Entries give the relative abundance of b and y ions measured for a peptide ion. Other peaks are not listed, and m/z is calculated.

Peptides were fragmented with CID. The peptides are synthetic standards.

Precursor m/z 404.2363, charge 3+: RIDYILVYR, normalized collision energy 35
169.5948 | 1 y2²⁺
175.1190 | 6 y1
219.1290 | 11 y3²⁺
270.1924 | 1 b2
274.6450 | 1 b4²⁺
275.6710 | 63 y4²⁺
331.1870 | 47 b5²⁺
332.2130 | 6 y5²⁺
338.1823 | 35 y2
385.2194 | 6 b3
387.7291 | 55 b6²⁺
437.2507 | 100 y3
437.2633 | 100 b7²⁺
471.2582 | 1 y7²⁺
518.7949 | 13 b8²⁺
527.8002 | 2 y8²⁺
548.2827 | 68 b4
550.3348 | 91 y4
661.3668 | 64 b5
663.4188 | 4 y5
774.4509 | 14 b6
873.5193 | 1 b7
941.5091 | 1 y7

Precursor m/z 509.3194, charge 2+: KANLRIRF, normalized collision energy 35
166.0863 | 8 y1
200.1394 | 3 b2
214.1368 | 1 b4²⁺
292.1874 | 1 b5²⁺
296.1899 | 2 y4²⁺
314.1823 | 2 b3
322.1874 | 5 y2
348.7294 | 2 b6²⁺
352.7319 | 5 y5²⁺
409.7534 | 13 y6²⁺
426.7800 | 59 b7²⁺
427.2664 | 100 b4
435.2714 | 13 y3
445.2720 | 19 y7²⁺
583.3674 | 8 b5
591.3726 | 8 y4
696.4515 | 8 b6
704.4566 | 4 y5
818.4995 | 3 y6
852.5526 | 6 b7
889.5366 | 5 y7

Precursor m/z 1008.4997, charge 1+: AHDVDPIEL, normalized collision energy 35
324.1302 | 8 b3
374.2286 | 1 y3
423.1987 | 10 b4
471.2813 | 19 y4
538.2256 | 92 b5
586.3083 | 10 y5
635.2784 | 3 b6
685.3767 | 2 y6
748.3624 | 53 b7
800.4036 | 3 y7
877.4050 | 100 b8
937.4625 | 2 y8

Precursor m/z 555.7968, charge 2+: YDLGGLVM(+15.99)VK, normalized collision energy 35
246.1812 | 3 y2
279.0975 | 15 b2
303.1882 | 1 y5²⁺
360.2097 | 1 y7²⁺
392.1816 | 14 b3
393.2166 | 19 y3
416.7517 | 6 y8²⁺
449.2031 | 4 b4
474.2652 | 7 y9²⁺
492.2850 | 29 y4
506.2245 | 4 b5
605.3691 | 10 y5
619.3086 | 6 b6
662.3906 | 32 y6
718.3770 | 5 b7
719.4120 | 100 y7
832.4961 | 18 y8
865.4124 | 3 b8
947.5230 | 15 y9
964.4808 | 11 b9

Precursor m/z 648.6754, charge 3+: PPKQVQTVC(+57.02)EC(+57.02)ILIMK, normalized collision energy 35
195.1128 | 1 b2
226.1368 | 1 b4²⁺
275.6710 | 1 b5²⁺
278.1533 | 18 y2
309.2064 | 1 y5²⁺
323.2078 | 4 b3
339.7003 | 5 b6²⁺
389.2217 | 8 y6²⁺
390.2242 | 4 b7²⁺
391.2374 | 16 y3
439.7584 | 19 b8²⁺
451.2664 | 6 b4
504.3214 | 18 y4
519.7737 | 3 b9²⁺
533.7583 | 47 y8²⁺
550.3348 | 12 b5
583.2925 | 13 y9²⁺
584.2950 | 11 b10²⁺
617.4055 | 19 y5
633.8163 | 11 y10²⁺
664.3103 | 4 b11²⁺
678.3933 | 22 b6
697.8456 | 1 y11²⁺
720.8524 | 13 b12²⁺
747.3799 | 4 y12²⁺
777.3943 | 45 b13²⁺
777.4362 | 45 y6
779.4410 | 16 b7
811.4092 | 5 y13²⁺
833.9364 | 33 b14²⁺
875.4567 | 4 y14²⁺
878.5094 | 26 b8
899.4567 | 7 b15²⁺
906.4787 | 45 y7
923.9830 | 24 y15²⁺
1038.5400 | 4 b9
1066.5094 | 100 y8
1165.5778 | 9 y9
1167.5826 | 4 b10
1266.6255 | 4 y10

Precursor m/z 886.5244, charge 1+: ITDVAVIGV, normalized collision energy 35
288.1918 | 1 y3
330.1660 | 1 b3
387.2602 | 4 y4
429.2344 | 2 b4
458.2973 | 3 y5
500.2715 | 9 b5
557.3657 | 1 y6
599.3399 | 68 b6
672.3926 | 1 y7
712.4240 | 100 b7
769.4454 | 42 b8
773.4404 | 1 y8

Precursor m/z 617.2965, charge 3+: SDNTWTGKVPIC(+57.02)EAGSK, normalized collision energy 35
203.0663 | 2 b2
234.1448 | 1 y2
246.1266 | 1 y5²⁺
291.1663 | 1 y3
317.1092 | 1 b3
326.1420 | 2 y6²⁺
362.2034 | 3 y4
418.1569 | 10 b4
431.2104 | 100 y8²⁺
445.7038 | 4 b8²⁺
480.7446 | 4 y9²⁺
491.2460 | 3 y5
495.2380 | 21 b9²⁺
573.3028 | 64 y11²⁺
600.3064 | 21 b11²⁺
604.2361 | 37 b5
623.8267 | 18 y12²⁺
651.2767 | 23 y6
680.3217 | 3 b12²⁺
705.2839 | 8 b6
716.8663 | 94 y13²⁺
744.8430 | 6 b13²⁺
762.3053 | 4 b7
764.3607 | 9 y7
767.3901 | 28 y14²⁺
780.3616 | 4 b14²⁺
808.8723 | 2 b15²⁺
824.4116 | 29 y15²⁺
852.3883 | 8 b16²⁺
861.4135 | 90 y8
890.4003 | 8 b8
960.4819 | 7 y9
989.4687 | 30 b9
1086.5215 | 2 b10
1088.5769 | 1 y10
1145.5983 | 1 y11
1199.6055 | 1 b11
1246.6460 | 1 y12
1559.7158 | 1 b14

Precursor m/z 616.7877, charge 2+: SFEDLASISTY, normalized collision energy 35
182.0812 | 11 y1
235.1077 | 1 b2
283.1288 | 67 y2
364.1503 | 1 b3
370.1609 | 1 y3
479.1772 | 1 b4
483.2449 | 1 y4
570.2770 | 20 y5
592.2613 | 4 b5
641.3141 | 3 y6
663.2985 | 23 b6
750.3304 | 1 b7
754.3981 | 1 y7
863.4146 | 2 b8
869.4251 | 1 y8
950.4465 | 100 b9
1051.4943 | 38 b10

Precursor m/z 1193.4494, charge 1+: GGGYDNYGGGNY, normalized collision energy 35
335.1350 | 1 b4
353.1456 | 1 y3
410.1670 | 2 y4
450.1619 | 16 b5
467.1885 | 12 y5
564.2049 | 10 b6
630.2518 | 69 y6
727.2682 | 77 b7
744.2947 | 59 y7
784.2897 | 20 b8
841.3111 | 26 b9
859.3217 | 21 y8
898.3326 | 36 b10
1012.3755 | 100 b11
1022.3850 | 12 y9
1079.4065 | 36 y10
1136.4280 | 3 y11

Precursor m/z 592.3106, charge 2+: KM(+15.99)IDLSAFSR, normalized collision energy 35
175.1190 | 2 y1
262.1510 | 5 y2
276.1376 | 9 b2
284.1479 | 1 y5²⁺
309.1700 | 1 b5²⁺
388.2046 | 1 b7²⁺
389.2217 | 6 b3
398.2034 | 1 y7²⁺
409.2194 | 9 y3
480.2565 | 13 y4
504.2487 | 22 b4
505.2548 | 5 b9²⁺
528.2631 | 16 y9²⁺
567.2885 | 41 y5
617.3327 | 7 b5
680.3726 | 74 y6
704.3647 | 4 b6
775.4019 | 4 b7
795.3995 | 64 y7
908.4836 | 100 y8
922.4703 | 4 b8
1009.5023 | 3 b9
1055.5190 | 93 y9

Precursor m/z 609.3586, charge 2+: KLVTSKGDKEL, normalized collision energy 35
242.1863 | 6 b2
329.2183 | 1 b6²⁺
341.2547 | 26 b3
389.2395 | 12 y3
415.2425 | 1 b8²⁺
442.3024 | 7 b4
479.2900 | 32 b9²⁺
488.7691 | 12 y9²⁺
504.2664 | 1 y4
529.3344 | 7 b5
543.8113 | 100 b10²⁺
545.3112 | 37 y10²⁺
561.2878 | 47 y5
657.4294 | 13 b6
689.3828 | 11 y6
714.4509 | 2 b7
776.4149 | 21 y7
829.4778 | 44 b8
877.4625 | 48 y8
957.5728 | 24 b9
976.5309 | 63 y9
1089.6150 | 23 y10

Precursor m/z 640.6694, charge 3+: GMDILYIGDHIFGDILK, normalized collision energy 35
187.1441 | 1 y3²⁺
189.0692 | 2 b2
260.1969 | 1 y2
273.1683 | 1 y5²⁺
304.0962 | 8 b3
346.7025 | 1 y6²⁺
373.2809 | 1 y3
403.2445 | 1 y7²⁺
417.1802 | 8 b4
471.7740 | 1 y8²⁺
488.3079 | 1 y4
529.2875 | 3 y9²⁺
530.2643 | 14 b5
545.3293 | 5 y5
557.7982 | 13 y10²⁺
614.3402 | 23 y11²⁺
614.8052 | 23 b11²⁺
688.3394 | 4 b12²⁺
692.3978 | 4 y6
693.3276 | 6 b6
695.8719 | 70 y12²⁺
716.8501 | 1 b13²⁺
752.4139 | 86 y13²⁺
774.3636 | 1 b14²⁺
805.4818 | 1 y7
806.4117 | 6 b7
808.9560 | 24 y14²⁺
830.9056 | 1 b15²⁺
863.4332 | 1 b8
866.4694 | 100 y15²⁺
887.4476 | 1 b16²⁺
931.9897 | 1 y16²⁺
942.5407 | 1 y8
978.4601 | 1 b9
1057.5676 | 1 y9
1114.5891 | 1 y10
1115.5190 | 1 b10
1227.6732 | 1 y11
1228.6030 | 1 b11